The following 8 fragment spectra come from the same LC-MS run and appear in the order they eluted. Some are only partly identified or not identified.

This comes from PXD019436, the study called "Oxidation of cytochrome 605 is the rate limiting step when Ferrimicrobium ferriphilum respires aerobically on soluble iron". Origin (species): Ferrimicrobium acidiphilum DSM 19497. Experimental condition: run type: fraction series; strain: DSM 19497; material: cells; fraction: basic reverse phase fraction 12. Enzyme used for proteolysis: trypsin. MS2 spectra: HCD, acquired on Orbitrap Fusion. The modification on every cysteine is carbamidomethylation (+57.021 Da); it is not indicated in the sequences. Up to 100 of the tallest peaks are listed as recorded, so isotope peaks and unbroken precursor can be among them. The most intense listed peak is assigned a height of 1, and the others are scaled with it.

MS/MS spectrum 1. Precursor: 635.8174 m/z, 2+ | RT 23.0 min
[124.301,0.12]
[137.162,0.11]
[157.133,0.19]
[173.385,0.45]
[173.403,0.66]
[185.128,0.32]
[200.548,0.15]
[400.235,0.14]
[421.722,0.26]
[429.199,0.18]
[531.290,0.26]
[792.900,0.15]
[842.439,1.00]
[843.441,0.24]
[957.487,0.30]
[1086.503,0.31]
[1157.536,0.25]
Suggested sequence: IAEDPDVNQ(deam)IR, 0.45 or IAEDPDVN(deam)QIR, 0.40
The site of the modification is ambiguous.
Protein match: DNA-directed RNA polymerase subunit beta' (rpoC, A0A0D8FX28)
Position in protein: 944-954
Organism: Ferrimicrobium acidiphilum
Assignments for the leading candidate:
ion	m/z
a2	157.133
b2	185.128
y7++	421.722
b4	429.199
y4	531.290
y7	842.439
y7 isotope	843.441
y9	1086.503
y10	1157.536

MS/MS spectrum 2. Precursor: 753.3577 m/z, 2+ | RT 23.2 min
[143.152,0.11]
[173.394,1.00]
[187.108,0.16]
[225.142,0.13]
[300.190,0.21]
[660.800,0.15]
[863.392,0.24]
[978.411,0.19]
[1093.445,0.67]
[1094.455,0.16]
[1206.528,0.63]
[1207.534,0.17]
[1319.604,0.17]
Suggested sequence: SVILDDSQETRDQ, 0.90
Precursor error: +0.2 ppm
Backbone bonds with an ion: 5 of 12
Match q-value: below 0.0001
Protein match: Phosphoenolpyruvate carboxykinase [GTP] (pckG, A0A0D8FW99)
Position in protein: 24-36
Organism: Ferrimicrobium acidiphilum
Assignments:
ion	m/z
b2	187.108
b3	300.190
y7	863.392
y8	978.411
y9	1093.445
y9 isotope	1094.455
y10	1206.528
y10 isotope	1207.534
y11	1319.604

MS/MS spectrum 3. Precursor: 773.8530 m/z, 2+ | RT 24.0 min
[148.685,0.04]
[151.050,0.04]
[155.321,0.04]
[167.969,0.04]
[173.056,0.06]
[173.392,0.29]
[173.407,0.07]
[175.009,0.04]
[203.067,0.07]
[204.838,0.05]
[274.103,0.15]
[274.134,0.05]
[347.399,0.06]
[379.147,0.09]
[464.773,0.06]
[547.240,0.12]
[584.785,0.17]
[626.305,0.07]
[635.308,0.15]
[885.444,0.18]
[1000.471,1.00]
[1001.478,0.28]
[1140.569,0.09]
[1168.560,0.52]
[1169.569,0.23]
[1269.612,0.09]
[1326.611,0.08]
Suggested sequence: SGNELRVEDPATGDS, 0.90
Precursor error: +0.5 ppm
Backbone bonds with an ion: 4 of 14
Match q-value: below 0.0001
Protein match: Succinate-semialdehyde dehydrogenase [NADP(+)] GabD (gabD2, A0A0D8FTL2)
Position in protein: 29-43
Organism: Ferrimicrobium acidiphilum
Assignments:
ion	m/z
internal GD	173.056
y2-H2O	203.067
internal TGD	274.103
y4	379.147
y6	547.240
b11++	584.785
b12-H2O++	626.305
b12++	635.308
b8	885.444
b9	1000.471
b9 isotope	1001.478
a11	1140.569
b11	1168.560
b11 isotope	1169.569
b12	1269.612

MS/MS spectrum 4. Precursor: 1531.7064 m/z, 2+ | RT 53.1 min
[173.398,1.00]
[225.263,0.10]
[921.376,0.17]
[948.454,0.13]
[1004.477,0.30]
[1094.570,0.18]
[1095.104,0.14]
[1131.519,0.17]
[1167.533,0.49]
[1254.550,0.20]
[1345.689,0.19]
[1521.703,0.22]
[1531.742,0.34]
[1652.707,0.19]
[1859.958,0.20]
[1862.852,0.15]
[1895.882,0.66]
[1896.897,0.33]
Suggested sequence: TASSYDGAGFPIPNYGPISYPNYVN(deam)GDPK, 0.45 or TASSYDGAGFPIPNYGPISYPN(deam)YVNGDPK, 0.10
The site of the modification is ambiguous.
Assignments for the leading candidate:
ion	m/z
y17++	948.454
y9	1004.477
b12	1167.533
y11	1254.550
y14	1521.703
b19	1895.882
b19 isotope	1896.897

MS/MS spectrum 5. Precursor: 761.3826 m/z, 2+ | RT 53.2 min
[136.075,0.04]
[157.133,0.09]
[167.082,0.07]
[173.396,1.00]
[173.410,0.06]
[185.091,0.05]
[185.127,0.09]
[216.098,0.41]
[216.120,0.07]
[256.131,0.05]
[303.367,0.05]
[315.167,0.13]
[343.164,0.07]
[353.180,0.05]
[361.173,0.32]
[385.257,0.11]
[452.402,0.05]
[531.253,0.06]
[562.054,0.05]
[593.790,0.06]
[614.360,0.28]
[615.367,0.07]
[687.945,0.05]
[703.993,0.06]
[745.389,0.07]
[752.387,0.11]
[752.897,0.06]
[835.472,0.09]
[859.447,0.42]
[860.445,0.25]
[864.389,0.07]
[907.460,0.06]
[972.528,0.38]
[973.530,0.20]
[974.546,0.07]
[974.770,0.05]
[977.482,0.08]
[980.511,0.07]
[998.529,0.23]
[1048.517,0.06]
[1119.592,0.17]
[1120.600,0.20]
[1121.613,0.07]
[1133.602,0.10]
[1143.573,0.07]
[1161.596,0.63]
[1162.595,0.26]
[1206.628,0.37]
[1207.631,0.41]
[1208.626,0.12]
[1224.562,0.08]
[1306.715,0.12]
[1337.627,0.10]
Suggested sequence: ALLADIHTYYPSAS, 0.80
Assignments:
ion	m/z
immonium Y	136.075
a2	157.133
b2	185.127
internal PSA	256.131
y4-H2O	343.164
y4	361.173
prec-H2O++	752.387
b8	835.472
b9-H2O	980.511
b9	998.529
a10	1133.602
b10-H2O	1143.573
b10	1161.596
b10 isotope	1162.595
y11	1224.562
y12	1337.627

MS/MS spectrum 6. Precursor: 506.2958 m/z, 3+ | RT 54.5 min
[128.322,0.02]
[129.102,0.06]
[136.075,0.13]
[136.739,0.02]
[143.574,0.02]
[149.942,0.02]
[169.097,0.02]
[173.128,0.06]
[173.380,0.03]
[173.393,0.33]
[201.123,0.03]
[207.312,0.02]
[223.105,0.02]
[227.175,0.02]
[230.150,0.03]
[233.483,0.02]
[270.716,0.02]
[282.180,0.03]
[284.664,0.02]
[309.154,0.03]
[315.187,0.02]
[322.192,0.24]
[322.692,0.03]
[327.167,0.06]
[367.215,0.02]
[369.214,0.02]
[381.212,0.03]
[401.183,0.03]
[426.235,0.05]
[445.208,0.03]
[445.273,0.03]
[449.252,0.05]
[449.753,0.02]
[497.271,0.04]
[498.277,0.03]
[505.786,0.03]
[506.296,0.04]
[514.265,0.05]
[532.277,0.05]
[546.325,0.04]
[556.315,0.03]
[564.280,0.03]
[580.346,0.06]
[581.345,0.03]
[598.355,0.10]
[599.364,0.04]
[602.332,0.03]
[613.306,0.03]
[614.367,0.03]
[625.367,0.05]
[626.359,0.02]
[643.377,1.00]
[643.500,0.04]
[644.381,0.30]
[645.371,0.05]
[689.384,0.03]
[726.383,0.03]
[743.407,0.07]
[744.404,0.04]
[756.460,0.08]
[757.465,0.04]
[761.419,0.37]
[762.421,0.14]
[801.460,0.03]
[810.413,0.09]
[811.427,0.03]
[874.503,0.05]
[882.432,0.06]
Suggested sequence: TKPALSYLPTQVAK, 0.90
Precursor error: -0.3 ppm
Backbone bonds with an ion: 6 of 13
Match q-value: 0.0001
Protein match: Pseudomonalisin (pcp4, A0A0D8FTV2)
Position in protein: 126-139
Organism: Ferrimicrobium acidiphilum
Assignments:
ion	m/z
y1-H2O	129.102
immonium Y	136.075
internal PA	169.097
y2-NH3	201.123
b2	230.150
internal PAL	282.180
internal PTQ-H2O	309.154
y6++	322.192
y6++ isotope	322.692
internal PTQ	327.167
internal PALS	369.214
b7++	381.212
internal PTQV	426.235
y4	445.273
internal PTQVA	497.271
internal PTQVA isotope	498.277
prec+++	506.296
internal PALSY	532.277
y5	546.325
b6-H2O	580.346
b6-H2O isotope	581.345
b6	598.355
b6 isotope	599.364
y6-H2O	625.367
y6	643.377
y6 isotope	644.381
b7-H2O	743.407
b7-H2O isotope	744.404
y7	756.460
y7 isotope	757.465
b7	761.419
b7 isotope	762.421
b8	874.503

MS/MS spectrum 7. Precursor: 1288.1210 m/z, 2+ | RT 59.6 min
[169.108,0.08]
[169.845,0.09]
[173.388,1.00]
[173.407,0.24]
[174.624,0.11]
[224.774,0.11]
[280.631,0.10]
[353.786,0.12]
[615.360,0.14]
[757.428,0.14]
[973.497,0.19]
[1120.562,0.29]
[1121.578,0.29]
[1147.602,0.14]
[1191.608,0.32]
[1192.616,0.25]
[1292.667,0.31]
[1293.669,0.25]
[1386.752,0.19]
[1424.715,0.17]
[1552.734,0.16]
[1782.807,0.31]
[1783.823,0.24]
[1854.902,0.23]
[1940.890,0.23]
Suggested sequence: YISGITSATEEMTAFQ(deam)SAAAQAGIR, 0.85
Precursor error: +0.1 ppm
Backbone bonds with an ion: 9 of 24
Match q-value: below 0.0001
Protein match: Oligopeptide-binding protein AppA (appA1, A0A0D8FR19)
Position in protein: 455-479
Organism: Ferrimicrobium acidiphilum
Assignments:
ion	m/z
y6	615.360
y8	757.428
y10	973.497
y11	1120.562
y12	1191.608
y12 isotope	1192.616
y13	1292.667
y13 isotope	1293.669
y15	1552.734
y17	1782.807
y17 isotope	1783.823
y19	1940.890

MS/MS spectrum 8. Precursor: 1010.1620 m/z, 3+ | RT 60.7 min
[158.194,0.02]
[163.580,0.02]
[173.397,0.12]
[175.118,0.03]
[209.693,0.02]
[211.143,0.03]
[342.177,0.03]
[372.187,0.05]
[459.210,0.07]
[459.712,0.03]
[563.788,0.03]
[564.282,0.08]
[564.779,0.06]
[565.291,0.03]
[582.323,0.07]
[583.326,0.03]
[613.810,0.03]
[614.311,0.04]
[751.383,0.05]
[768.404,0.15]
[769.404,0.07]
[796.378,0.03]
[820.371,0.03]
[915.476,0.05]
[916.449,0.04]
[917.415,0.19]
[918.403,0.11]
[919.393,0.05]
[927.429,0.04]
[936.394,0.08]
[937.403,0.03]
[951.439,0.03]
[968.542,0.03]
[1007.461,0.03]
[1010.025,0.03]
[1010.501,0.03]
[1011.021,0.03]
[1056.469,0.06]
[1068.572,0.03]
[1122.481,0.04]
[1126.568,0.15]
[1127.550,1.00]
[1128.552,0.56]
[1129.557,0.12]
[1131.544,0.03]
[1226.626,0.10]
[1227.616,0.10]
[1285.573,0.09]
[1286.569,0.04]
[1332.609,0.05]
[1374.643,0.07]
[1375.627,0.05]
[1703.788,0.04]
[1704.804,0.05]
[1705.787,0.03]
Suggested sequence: SAVNPLWFTDNELTDVVPLPQQ(deam)SWDR, 0.45 or SAVNPLWFTDNELTDVVPLPQ(deam)QSWDR, 0.40
The site of the modification is ambiguous.
Protein match: Bacterial extracellular solute-binding protein (FEAC_02050, A0A0D8FX36)
Position in protein: 176-201
Organism: Ferrimicrobium acidiphilum
Assignments for the leading candidate:
ion	m/z
y1	175.118
internal PL	211.143
b4	372.187
y7++	459.210
y7++ isotope	459.712
y9++	564.282
y9++ isotope	564.779
b6	582.323
b6 isotope	583.326
y10++	613.810
y10++ isotope	614.311
b7-NH3	751.383
b7	768.404
b7 isotope	769.404
y6	820.371
b8	915.476
y7	917.415
y9	1127.550
y9 isotope	1128.552
y9 2nd isotope	1129.557
b10	1131.544
y10	1226.626
b12	1374.643
b15	1703.788
b15 isotope	1704.804